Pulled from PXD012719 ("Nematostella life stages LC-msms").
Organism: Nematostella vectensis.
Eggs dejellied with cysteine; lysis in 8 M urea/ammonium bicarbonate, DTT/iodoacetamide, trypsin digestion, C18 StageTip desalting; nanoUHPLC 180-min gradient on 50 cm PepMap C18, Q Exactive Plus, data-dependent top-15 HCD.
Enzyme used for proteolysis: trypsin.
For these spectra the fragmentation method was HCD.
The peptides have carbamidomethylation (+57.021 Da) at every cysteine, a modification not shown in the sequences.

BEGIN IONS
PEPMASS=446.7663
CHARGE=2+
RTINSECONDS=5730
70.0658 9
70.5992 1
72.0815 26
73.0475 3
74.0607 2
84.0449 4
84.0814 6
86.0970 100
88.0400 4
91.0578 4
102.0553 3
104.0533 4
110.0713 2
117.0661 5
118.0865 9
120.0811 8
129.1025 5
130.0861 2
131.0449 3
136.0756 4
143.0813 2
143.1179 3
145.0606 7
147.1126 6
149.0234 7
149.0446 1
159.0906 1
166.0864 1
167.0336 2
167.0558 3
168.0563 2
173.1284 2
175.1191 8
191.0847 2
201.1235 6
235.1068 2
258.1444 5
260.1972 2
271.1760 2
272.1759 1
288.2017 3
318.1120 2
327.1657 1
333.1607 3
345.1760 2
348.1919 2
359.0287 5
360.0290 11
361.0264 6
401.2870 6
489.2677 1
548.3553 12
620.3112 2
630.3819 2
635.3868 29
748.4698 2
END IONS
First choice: SGLSFLLR, probability 0.99
Mods: none | Calculated monoisotopic mass: 891.5178 Da | Mass error: +0.3 ppm | Matched intensity: 56% | Cleavages seen: 6 of 7 | Source protein: E3 ubiquitin-protein ligase UBR4 (NEMVEDRAFT_v1g183554, A7RYW5) | Species: Nematostella vectensis
Annotated peaks:
86.10	imm(L/I)
117.07	a2+
120.08	imm(F)
145.06	b2+
173.13	int(LS-CO)
175.12	y1+
201.12	int(LS)
235.11	int(SF)
258.14	b3+
271.18	y2-NH3+
288.20	y2+
327.17	b4-H2O+
345.18	b4+
348.19	int(LSF)
401.29	y3+
548.36	y4+
635.39	y5+
748.47	y6+